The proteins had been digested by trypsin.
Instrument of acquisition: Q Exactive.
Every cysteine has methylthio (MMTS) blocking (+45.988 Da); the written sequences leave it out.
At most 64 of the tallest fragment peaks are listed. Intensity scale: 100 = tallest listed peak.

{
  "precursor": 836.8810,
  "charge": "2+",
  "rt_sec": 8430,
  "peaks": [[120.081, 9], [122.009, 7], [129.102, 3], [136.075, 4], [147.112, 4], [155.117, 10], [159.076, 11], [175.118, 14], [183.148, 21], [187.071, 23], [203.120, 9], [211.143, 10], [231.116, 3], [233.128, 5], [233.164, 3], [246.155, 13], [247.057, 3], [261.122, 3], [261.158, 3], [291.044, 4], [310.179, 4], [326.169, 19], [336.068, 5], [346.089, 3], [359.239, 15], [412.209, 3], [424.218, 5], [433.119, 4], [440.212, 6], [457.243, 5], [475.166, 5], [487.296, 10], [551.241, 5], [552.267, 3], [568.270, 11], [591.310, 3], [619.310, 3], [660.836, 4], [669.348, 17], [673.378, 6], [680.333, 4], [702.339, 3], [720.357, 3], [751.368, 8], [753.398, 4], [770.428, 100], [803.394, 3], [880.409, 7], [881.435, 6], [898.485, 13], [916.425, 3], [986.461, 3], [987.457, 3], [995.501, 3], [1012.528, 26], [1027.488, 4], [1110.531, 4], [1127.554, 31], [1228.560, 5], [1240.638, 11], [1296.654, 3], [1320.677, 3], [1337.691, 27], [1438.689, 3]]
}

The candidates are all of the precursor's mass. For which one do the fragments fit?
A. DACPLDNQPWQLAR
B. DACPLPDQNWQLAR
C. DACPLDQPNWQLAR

Option A.

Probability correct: 99%
Assignments: 770.428 y6, 1127.554 y9, 1337.691 y11, 1012.528 y8, 187.071 b2, 183.148 int(PL-CO), 326.169 int(PLD), 669.348 y11++, 359.239 y3, 175.118 y1, 898.485 y7, 246.155 y2, 568.270 int(PLDNQ), 1240.638 y10, 159.076 a2, 211.143 int(PL), 487.296 y4, 673.378 y5, 440.212 int(PLDN), 336.068 b3, 475.166 int(CPLD), 433.119 b4, 660.836 y11-NH3++, 1110.531 y9-NH3, 753.398 y6-NH3, 995.501 y8-NH3, 247.057 int(CP)